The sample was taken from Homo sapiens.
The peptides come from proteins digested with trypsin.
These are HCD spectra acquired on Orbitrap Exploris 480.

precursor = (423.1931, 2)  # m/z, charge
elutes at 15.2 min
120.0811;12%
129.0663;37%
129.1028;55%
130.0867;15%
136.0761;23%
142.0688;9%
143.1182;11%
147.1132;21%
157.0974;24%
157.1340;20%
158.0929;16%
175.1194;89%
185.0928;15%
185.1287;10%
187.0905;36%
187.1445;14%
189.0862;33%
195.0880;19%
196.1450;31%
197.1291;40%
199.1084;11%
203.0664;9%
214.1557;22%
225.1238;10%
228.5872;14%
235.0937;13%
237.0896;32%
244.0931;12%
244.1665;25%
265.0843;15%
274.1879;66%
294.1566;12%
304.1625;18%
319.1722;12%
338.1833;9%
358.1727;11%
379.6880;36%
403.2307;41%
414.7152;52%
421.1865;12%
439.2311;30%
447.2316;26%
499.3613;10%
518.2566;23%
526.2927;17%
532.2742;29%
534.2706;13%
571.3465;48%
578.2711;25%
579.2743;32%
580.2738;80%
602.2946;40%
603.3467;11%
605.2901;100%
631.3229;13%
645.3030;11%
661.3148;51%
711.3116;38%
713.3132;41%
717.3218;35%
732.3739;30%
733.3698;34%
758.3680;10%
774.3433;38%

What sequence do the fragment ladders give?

Precursor record: m/z 423.1931 | charge 2+ | neutral mass 844.372 Da.

y series read C-terminus first; origin at water plus a proton (19.018):
y1 175.1194: +156.1016 = R
y2 338.1833: +163.0639 = Y
y3 439.2311: +101.0478 = T
y4 602.2946: +163.0635 = Y
y5 717.3218: +115.0272 = D
y6 774.3433: +57.0215 = G
Beyond the last y ion, up to the whole peptide (MH+): 71.04 = A

b ions: N-terminus first, starting mass one proton (1.007):
b? 129.0663: +128.0590 = a gap (could be Q, or A + G, in either order)
b? 244.0931: +115.0268 = D

The assignment is AGDYTYR, and calculation gives its mass as 844.372 Da.

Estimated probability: 99%
Fragment ions:
y1: 175.1194
y2: 338.1833
y3: 439.2311
y4: 602.2946
y5: 717.3218
y6: 774.3433
b2: 129.0663
b3: 244.0931
y1-NH3: 158.0929
imm. Y: 136.0761